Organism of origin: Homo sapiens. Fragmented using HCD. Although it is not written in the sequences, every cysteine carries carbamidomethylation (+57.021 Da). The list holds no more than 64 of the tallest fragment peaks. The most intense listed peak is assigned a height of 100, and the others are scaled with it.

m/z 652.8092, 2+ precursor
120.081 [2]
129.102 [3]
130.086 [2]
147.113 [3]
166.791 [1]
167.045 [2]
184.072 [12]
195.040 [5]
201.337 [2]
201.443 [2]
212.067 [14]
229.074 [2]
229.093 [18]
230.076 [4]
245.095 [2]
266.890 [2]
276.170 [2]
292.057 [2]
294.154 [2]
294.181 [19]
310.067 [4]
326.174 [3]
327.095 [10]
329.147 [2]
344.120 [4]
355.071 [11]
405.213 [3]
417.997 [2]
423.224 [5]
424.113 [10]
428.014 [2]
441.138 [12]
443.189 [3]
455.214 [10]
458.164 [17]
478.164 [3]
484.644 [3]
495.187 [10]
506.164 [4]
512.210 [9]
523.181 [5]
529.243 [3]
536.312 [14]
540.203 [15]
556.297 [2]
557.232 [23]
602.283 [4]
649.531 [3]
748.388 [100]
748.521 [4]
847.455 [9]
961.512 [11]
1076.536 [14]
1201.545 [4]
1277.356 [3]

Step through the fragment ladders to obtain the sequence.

The precursor m/z of 652.8092 at charge 2+ translates to a neutral mass of 1303.604 Da.

y ions in order from the C-terminus, measured from water plus a proton (19.018):
y1 147.113: +128.095 = K
y2 294.181: +147.068 = F
y3 423.224: +129.043 = E
y4 536.312: +113.088 = L/I
y6 748.388: +212.076 = a gap that could be D + P
y7 847.455: +99.067 = V
y8 961.512: +114.057 = N
y9 1076.536: +115.024 = D
From the end of the y ladder to the whole peptide (MH+): 228.08 = a gap that could be M + P, or N + N

b ladder as read from the N-terminus, with a proton (1.007) as the base:
b2 229.093: +228.086 = a gap that could be M + P, or N + N
b3 344.120: +115.027 = D
b4 458.164: +114.044 = N
b5 557.232: +99.068 = V

That gives [228.086 Da]DNV[212.076 Da]LEFK; these steps do not settle the rest. Read L as L or I.

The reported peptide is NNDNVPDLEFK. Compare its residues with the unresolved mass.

228.086: NN, 228.086 by calculation
212.076: PD, 212.080 by calculation
Total: 1303.604 Da calculated, 1303.604 Da from the precursor.

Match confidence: 99%
Matched peaks: 748.39 (y(6)), 557.23 (b(5)), 294.18 (y(2)), 229.09 (b(2)), 458.16 (b(4)), 540.20 (b(5)-17), 212.07 (b(2)-17), 536.31 (y(4)), 1076.54 (y(9)), 441.14 (b(4)-17), 961.51 (y(8)), 455.21 (int PDLE), 327.10 (b(3)-17), 847.46 (y(7)), 423.22 (y(3)), 344.12 (b(3)), 602.28 (int PDLEF), 230.08 (int ND), 147.11 (y(1)), 326.17 (y(5)^2), 129.10 (y(1)-18), 443.19 (int NDNV), 405.21 (y(3)-18), 329.15 (int DNV), 130.09 (y(1)-17), 276.17 (y(2)-18), 120.08 (Imm-F)